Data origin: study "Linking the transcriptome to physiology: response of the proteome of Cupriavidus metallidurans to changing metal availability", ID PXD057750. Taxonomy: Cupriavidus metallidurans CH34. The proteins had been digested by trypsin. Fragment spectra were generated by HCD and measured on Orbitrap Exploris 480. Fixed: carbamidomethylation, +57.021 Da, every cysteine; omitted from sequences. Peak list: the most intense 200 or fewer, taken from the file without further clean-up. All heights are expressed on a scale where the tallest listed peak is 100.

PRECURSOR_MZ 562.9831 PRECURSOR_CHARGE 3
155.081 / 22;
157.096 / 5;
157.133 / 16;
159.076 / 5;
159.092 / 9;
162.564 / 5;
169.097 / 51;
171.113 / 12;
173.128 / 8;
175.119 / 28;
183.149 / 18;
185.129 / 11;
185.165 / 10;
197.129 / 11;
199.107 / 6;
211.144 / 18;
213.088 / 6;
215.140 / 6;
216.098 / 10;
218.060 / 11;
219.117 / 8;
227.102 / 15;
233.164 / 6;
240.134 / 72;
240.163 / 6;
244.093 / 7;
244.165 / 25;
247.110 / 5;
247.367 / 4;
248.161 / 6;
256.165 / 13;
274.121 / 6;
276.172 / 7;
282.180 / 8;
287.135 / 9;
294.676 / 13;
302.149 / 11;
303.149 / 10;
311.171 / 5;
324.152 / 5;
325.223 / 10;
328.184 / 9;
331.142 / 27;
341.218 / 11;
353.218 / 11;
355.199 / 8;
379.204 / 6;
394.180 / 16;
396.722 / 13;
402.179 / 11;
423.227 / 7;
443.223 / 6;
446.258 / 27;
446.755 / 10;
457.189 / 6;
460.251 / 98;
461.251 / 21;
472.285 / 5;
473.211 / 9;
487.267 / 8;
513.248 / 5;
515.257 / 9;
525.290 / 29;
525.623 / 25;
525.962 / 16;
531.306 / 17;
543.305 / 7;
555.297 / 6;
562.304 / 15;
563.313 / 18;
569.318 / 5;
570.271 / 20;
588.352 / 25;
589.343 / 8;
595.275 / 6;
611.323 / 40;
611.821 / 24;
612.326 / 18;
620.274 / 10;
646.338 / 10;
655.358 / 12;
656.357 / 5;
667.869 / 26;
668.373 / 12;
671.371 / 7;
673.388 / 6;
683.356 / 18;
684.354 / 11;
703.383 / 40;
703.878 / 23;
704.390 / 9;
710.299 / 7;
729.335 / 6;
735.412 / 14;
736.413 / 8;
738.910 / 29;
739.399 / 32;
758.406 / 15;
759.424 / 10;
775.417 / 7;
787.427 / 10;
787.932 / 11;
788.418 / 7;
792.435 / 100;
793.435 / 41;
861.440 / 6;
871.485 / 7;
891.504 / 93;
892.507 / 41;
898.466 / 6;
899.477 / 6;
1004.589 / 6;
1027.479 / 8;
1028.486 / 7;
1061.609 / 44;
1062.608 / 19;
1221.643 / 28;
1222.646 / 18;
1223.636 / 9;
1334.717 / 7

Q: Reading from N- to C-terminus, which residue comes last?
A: Arginine, symbol R.

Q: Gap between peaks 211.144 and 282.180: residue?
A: Subtraction gives 71.036, which matches the residue mass of alanine (A) (71.037).

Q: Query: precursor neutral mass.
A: The value is 1685.927 Da, the product of (m/z − 1.00728) and 3.

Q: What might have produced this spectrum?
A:
1. IPAALCGIVGFKPTSR, probability 99%

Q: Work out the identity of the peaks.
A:
792.44  y7+
460.25  y4+
891.50  y8+
240.13  int PAA
169.10  int PA
1061.61  y10+
892.51  y8+ M+1
793.44  y7+ M+1
703.38  y13++
611.32  y11++
738.91  y14++
525.29  y15+++
175.12  y1+
1221.64  y11+
331.14  int LCG
446.26  y8++
667.87  y12++
588.35  y5+
525.62  y15+++ M+1
611.82  y11++ M+1
461.25  y4+ M+1
570.27  int PAALCG
1062.61  y10+ M+1
211.14  b2+
1222.65  y11+ M+1
683.36  b7+
612.33  y11++ M+2
183.15  a2+
531.31  y10++
525.96  y15+++ M+2
157.13  int AL-CO
735.41  y6+
256.17  int AAL
294.68  y5++
396.72  y7++
655.36  a7+
668.37  y12++ M+1
171.11  int GI
353.22  b4+
218.06  int CG
787.93  y15++ M+1
684.35  b7+ M+1
185.13  int AL
402.18  int ALCG
325.22  a4+
787.43  y15++
282.18  b3+
736.41  y6+ M+1
1334.72  y12+
276.17  int FK
775.42  y7-NH3+
443.22  y4-NH3+
274.12  int LC
199.11  int PT
1004.59  y9+
513.25  int PAALC
656.36  a7+ M+1
157.10  int VG